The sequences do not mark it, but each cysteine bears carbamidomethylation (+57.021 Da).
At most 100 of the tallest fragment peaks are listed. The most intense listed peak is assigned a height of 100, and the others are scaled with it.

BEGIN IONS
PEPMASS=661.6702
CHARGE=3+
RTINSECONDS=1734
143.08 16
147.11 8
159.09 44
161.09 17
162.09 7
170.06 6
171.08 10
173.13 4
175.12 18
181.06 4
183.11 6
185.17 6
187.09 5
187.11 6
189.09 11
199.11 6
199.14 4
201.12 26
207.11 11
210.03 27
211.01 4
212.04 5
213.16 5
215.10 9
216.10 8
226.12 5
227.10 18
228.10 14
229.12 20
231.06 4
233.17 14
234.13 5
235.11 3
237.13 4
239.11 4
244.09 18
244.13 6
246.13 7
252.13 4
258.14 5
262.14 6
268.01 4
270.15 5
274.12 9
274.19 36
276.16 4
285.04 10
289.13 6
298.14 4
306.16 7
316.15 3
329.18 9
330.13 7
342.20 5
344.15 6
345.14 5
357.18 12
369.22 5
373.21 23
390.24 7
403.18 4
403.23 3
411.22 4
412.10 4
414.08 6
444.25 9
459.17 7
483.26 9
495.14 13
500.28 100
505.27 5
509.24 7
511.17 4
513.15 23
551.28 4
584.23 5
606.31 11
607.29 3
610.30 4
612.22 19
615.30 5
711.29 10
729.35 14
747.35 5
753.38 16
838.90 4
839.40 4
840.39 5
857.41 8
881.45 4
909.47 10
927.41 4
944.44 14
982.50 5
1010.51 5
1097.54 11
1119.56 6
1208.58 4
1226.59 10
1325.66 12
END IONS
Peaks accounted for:
147.11,y1+
161.09,a2+
171.08,b2-H2O+
187.11,y3-NH3++
189.09,b2+
228.10,b3-H2O+
244.13,y2-H2O+
262.14,y2+
373.21,y3-NH3+
390.24,y3+
505.27,y4+
606.31,y5+
753.38,y6+
909.47,y8+
1010.51,y9+
1097.54,y10+
1208.58,y11-H2O+
1226.59,y11+
1325.66,y12+
Leading candidate: STGADIIVESTGVFTDKDK
Estimated probability: 99%
Other contenders: nothing close
Bonds covered: 12 of 18 | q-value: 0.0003 | Observed mass: 1981.989 Da | Order taken from the database: S1-T2, G3-I7, G12-V13

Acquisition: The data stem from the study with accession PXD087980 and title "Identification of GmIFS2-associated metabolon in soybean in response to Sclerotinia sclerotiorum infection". The biological source of the sample is Glycine max. Sample conditions: strain: Williams 82; material: stem; genotype: GmIFS2-YFP transgenic; treatment: Sclerotinia sclerotiorum infection; extract: anti-GFP co-immunoprecipitation. Digest: trypsin. Which instrument? Q Exactive.